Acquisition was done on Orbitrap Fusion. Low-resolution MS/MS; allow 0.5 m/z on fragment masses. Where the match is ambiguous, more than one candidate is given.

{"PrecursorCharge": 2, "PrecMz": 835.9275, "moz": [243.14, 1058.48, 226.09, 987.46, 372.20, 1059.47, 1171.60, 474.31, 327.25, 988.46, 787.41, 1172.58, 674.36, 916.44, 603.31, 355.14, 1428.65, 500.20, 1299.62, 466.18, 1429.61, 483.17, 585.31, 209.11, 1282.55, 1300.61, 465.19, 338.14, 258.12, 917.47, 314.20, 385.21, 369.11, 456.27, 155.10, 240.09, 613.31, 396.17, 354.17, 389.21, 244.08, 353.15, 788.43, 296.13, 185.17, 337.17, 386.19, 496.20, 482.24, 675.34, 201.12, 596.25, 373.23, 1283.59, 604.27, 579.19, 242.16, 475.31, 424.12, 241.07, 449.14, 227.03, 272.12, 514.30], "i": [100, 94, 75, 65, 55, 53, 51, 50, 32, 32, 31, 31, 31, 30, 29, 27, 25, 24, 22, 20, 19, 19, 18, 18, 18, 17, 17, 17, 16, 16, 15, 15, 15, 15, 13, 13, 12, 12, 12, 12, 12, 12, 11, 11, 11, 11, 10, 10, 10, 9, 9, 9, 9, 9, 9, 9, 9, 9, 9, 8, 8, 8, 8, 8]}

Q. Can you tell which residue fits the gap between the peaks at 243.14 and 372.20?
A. That is a gap of 129.06, so it matches glutamate (E) (residue mass 129.04).

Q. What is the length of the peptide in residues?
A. The peptide has 15 residues.

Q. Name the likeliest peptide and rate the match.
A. NQEQLAAELAEFTAK(+8)
Confidence: high, 99%
Alternatives: none

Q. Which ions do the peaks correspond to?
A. 155.10 (y1) | 209.11 (y2-NH3) | 226.09 (y2) | 243.14 (b2) | 327.25 (y3) | 354.17 (b3-H2O) | 355.14 (b3-NH3) | 372.20 (b3) | 373.23 (b3 13C) | 456.27 (y4-H2O) | 474.31 (y4) | 475.31 (y4 13C) | 482.24 (b4-H2O) | 483.17 (b4-NH3) | 500.20 (b4) | 585.31 (a5 or y5-H2O) | 596.25 (b5-NH3) | 603.31 (y5) | 604.27 (y5 13C) | 613.31 (b5) | 674.36 (y6) | 675.34 (y6 13C) | 787.41 (y7) | 788.43 (y7 13C) | 916.44 (y8) | 917.47 (y8 13C) | 987.46 (y9) | 988.46 (y9 13C) | 1058.48 (y10) | 1059.47 (y10 13C) | 1171.60 (y11) | 1172.58 (y11 13C) | 1299.62 (y12) | 1300.61 (y12 13C) | 1428.65 (y13 or b13-NH3)

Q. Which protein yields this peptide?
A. Radixin (RDX, P35241), residues 413 to 427.

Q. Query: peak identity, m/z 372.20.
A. Peak m/z 372.20 -> b3: the first 3 residues (NQE), charge 1+.

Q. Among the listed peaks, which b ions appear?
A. b2, b3, b4 and b5.